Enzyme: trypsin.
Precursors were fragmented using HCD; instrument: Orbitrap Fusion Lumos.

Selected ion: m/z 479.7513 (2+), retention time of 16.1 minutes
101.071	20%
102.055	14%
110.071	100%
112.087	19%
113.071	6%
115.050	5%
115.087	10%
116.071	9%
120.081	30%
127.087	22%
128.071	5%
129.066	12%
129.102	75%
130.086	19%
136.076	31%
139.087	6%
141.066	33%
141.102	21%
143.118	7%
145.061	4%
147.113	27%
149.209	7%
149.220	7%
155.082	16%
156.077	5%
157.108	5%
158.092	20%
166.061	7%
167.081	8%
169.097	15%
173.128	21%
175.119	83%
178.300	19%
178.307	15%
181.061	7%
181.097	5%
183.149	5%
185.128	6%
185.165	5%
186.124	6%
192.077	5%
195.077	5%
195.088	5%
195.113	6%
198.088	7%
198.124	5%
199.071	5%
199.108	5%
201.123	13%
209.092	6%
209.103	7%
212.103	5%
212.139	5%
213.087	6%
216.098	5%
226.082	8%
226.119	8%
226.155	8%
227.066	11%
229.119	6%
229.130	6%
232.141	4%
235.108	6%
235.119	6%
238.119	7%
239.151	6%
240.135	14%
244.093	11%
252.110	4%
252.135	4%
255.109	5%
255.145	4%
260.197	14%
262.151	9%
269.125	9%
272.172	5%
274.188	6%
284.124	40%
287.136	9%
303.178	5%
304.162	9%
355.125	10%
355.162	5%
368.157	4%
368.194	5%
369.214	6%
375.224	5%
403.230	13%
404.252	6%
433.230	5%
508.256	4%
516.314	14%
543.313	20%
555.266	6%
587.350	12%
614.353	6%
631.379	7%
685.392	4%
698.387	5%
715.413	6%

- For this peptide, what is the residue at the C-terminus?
  R = arginine.

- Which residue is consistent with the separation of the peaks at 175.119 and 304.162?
  Observed difference: 129.043. Matching residue: glutamate (E). Residue mass: 129.043.

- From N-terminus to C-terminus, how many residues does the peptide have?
  8 amino acid residues.

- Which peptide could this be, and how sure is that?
  QDQALVER, 0.99

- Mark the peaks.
  175.119 -> y1 | 158.092 -> y1-NH3 | 101.071 -> a1 | 112.087 -> immonium R-NH3 | 516.314 -> y4 | 102.055 -> immonium E | 403.230 -> y3 | 587.350 -> y5 | 244.093 -> b2 | 227.066 -> b2-NH3 | 355.125 -> b3-NH3 | 304.162 -> y2 | 287.136 -> y2-NH3 | 226.082 -> b2-H2O | 715.413 -> y6 | 157.108 -> y1-H2O | 698.387 -> y6-NH3 | 216.098 -> a2